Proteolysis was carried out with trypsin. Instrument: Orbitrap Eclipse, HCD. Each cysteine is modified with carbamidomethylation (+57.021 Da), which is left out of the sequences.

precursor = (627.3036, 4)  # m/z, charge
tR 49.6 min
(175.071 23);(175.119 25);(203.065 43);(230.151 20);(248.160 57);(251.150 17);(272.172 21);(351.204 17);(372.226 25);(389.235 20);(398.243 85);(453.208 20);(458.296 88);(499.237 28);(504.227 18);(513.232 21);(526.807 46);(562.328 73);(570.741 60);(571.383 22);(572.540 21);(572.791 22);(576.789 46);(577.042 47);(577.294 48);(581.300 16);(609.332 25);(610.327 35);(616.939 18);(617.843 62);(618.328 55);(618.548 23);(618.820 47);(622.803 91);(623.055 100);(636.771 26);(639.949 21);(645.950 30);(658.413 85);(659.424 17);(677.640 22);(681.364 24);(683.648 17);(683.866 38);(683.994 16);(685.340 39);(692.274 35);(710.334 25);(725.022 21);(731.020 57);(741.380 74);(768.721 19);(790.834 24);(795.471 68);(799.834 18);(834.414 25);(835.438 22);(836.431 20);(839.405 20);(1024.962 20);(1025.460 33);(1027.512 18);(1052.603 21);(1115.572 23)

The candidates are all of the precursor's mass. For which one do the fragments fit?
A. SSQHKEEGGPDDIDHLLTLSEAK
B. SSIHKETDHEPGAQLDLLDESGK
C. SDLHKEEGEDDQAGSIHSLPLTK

Select C (SDLHKEEGEDDQAGSIHSLPLTK). b and y ions matched: 1 for A, 1 for B and 30 for C.

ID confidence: 0.99
Ions assigned: y2 = 248.160, y4 = 458.296, y5 = 571.383, y6 = 658.413, y7 = 795.471, y7++ = 398.243, y10 = 1052.603, y10++ = 526.807, y11++ = 562.328, y13++ = 683.866, y14++ = 741.380, y16++ = 834.414, y19++ = 1027.512, y19+++ = 685.340, y20+++ = 731.020, y21+++ = 768.721, y21++++ = 576.789, b2 = 203.065, b4 = 453.208, b5 = 581.300, b6 = 710.334, b7 = 839.405, b9 = 1025.460, b9++ = 513.232, b10++ = 570.741, b12++ = 692.274, b15++ = 799.834, b17+++ = 616.939, b18+++ = 645.950, b19++ = 1024.962, b19+++ = 683.648, y2-H2O = 230.151, y7-H2O++ = 389.235, y12-NH3++ = 617.843, b9-H2O++ = 504.227, b15-H2O++ = 790.834, a2 = 175.071, precursor-H2O++++ = 622.803, precursor-NH3++++ = 623.055, internal LH = 251.150, y21++++ M+1 = 577.042, y21++++ M+2 = 577.294